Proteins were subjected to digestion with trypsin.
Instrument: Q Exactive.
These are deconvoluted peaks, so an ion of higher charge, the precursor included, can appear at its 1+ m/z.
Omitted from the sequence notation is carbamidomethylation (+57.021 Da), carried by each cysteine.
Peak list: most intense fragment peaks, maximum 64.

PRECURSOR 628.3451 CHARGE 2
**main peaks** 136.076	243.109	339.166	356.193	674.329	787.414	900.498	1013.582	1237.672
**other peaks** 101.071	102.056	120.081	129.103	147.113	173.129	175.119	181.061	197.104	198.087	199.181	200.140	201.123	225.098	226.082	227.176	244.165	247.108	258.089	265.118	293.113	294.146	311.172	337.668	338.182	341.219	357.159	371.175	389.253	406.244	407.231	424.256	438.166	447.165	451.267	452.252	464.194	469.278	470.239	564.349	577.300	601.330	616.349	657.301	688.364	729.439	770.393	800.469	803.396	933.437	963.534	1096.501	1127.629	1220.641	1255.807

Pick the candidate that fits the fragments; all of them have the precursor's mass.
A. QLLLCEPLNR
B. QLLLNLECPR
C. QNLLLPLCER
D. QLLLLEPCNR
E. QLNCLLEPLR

Answer C: QNLLLPLCER.

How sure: 99%
Annotated peaks: 101.071 (a1) | 102.056 (E immonium) | 175.119 (y1) | 199.181 (internal LL-28) | 225.098 (b2-18) | 226.082 (b2-17) | 227.176 (internal LL) | 243.109 (b2) | 337.668 (y5(2+)) | 338.182 (b3-18) | 339.166 (b3-17) | 341.219 (internal NLL) | 356.193 (b3) | 371.175 (internal PLC) | 447.165 (y3-17) | 451.267 (b4-18) | 452.252 (b4-17) | 464.194 (y3) | 469.278 (b4) | 564.349 (b5-18) | 657.301 (y5-17) | 674.329 (y5) | 770.393 (y6-17) | 787.414 (y6) | 900.498 (y7) | 1013.582 (y8) | 1127.629 (y9)